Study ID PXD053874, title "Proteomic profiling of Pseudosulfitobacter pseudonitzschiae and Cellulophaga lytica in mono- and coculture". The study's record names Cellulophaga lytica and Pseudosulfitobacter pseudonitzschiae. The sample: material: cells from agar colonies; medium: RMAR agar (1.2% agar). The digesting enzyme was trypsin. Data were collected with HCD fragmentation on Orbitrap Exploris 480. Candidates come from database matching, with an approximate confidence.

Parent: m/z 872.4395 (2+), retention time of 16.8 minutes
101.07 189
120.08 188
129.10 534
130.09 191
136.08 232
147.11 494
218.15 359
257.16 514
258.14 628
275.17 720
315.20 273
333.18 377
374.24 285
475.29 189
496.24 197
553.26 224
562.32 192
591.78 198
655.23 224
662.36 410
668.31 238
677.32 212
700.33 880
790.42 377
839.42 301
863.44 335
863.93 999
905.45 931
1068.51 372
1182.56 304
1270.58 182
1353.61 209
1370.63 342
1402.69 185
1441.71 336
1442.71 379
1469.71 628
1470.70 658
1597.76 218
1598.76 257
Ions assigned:
  863.93 p-17^2
  905.45 b8
  275.17 y2
  1470.70 b13 13C
  258.14 y2-17
  1469.71 b13
  129.10 y1-18
  257.16 y2-18
  147.11 y1
  662.36 b6
  1442.71 a13 13C
  790.42 b7
  1068.51 b9
  1370.63 b12
  1441.71 a13
  863.44 p-18^2
  1182.56 b10
  839.42 y7
  374.24 y3
  1598.76 b14 13C
  136.08 imm. Y
  1597.76 b14
  677.32 b12-17^2
  1353.61 b12-17
  591.78 b10^2
  562.32 y5
  130.09 y1-17
  101.07 imm. Q
  475.29 y4
Top candidate: RVSYGVQDYNSTVQK
How sure: 0.99
PTMs: none
Formula: C75H118N22O26
Backbone bonds with an ion: 9 of 14
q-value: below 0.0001
Protein match: Coproporphyrinogen-III oxidase (Celly_2211, F0RFQ7)
Protein positions: 165-179
Organism: Cellulophaga lytica